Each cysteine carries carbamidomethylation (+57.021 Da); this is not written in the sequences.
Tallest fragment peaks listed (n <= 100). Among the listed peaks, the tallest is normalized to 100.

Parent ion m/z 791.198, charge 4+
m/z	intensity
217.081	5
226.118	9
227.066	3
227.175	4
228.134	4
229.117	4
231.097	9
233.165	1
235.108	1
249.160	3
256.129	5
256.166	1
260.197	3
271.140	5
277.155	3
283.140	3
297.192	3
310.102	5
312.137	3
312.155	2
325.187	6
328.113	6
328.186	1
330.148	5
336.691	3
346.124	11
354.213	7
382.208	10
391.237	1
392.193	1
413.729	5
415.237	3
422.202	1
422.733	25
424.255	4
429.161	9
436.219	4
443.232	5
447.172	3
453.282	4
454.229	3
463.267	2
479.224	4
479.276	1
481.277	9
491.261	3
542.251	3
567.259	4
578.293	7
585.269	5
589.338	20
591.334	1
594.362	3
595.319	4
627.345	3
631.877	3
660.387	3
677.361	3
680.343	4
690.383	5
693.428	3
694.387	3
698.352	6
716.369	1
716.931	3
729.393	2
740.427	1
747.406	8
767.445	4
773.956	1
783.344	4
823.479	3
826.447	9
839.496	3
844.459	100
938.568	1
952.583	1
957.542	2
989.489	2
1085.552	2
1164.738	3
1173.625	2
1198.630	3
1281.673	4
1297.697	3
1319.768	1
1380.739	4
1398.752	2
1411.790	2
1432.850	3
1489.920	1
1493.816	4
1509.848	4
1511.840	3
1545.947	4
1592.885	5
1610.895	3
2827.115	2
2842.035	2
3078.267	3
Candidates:
  NVGPAGVVIVIIREDLITEDTLPGTPTMLK, high
Modified residues: none
Calculated monoisotopic mass: 3160.7417 Da
Intensity explained: 61%
Backbone bonds with an ion: 12 of 29
Source protein: Phosphoserine aminotransferase (serC, C7GAG2)
Location: 196-225
Taxon: Roseburia intestinalis
Observed mass: 3160.763 Da
Order not shown by the fragments: N1-G3, P4-V7, I9-L16, I17-E19, D20-T21, P26-T27, L29-K30
Labelled peaks:
y(2)	260.197
y(3)	391.237
y(5)	589.338
y(6)	690.383
y(7)	747.406
y(8)	844.459
y(8)^2	422.733
y(9)	957.542
y(9)^2	479.276
y(11)	1173.625
b(3)	271.140
b(7)	595.319
b(8)	694.387
b(16)^2	823.479
y(6)-H2O^2	336.691
y(7)-H2O	729.393
y(8)-H2O	826.447
y(8)-H2O^2	413.729
b(5)-NH3	422.202
b(6)-NH3	479.224
b(7)-NH3	578.293
int DT	217.081
int GPA	226.118
int II	227.175
int AGV	228.134
int DL	229.117
int TE	231.097
int PGT	256.129
int GVV	256.166
int GPAG	283.140
int PTM-H2O	312.137
int VGPA	325.187
int TED-H2O	328.113
int PTM	330.148
int TED	346.124
int PAGVV	424.255
int PTML	443.232
int TEDT	447.172
int PGTPT	454.229
int PGTPTM	585.269

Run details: The sample was prepared from Roseburia intestinalis L1-82. The study asks how the gut Firmicute Roseburia intestinalis degrades dietary β-mannans. Cultures grown on YCFA with glucose or acetylated galactoglucomannan (AcGGM) as sole carbon source were compared by label-free proteomics of gel-fractionated proteins. Sample details: strain: L1-82; genome: PRJNA30005; medium: YCFA with 0.5% glucose; time: mid-exponential phase. The proteins underwent trypsin digestion. MS2 spectra: HCD, acquired on Q Exactive.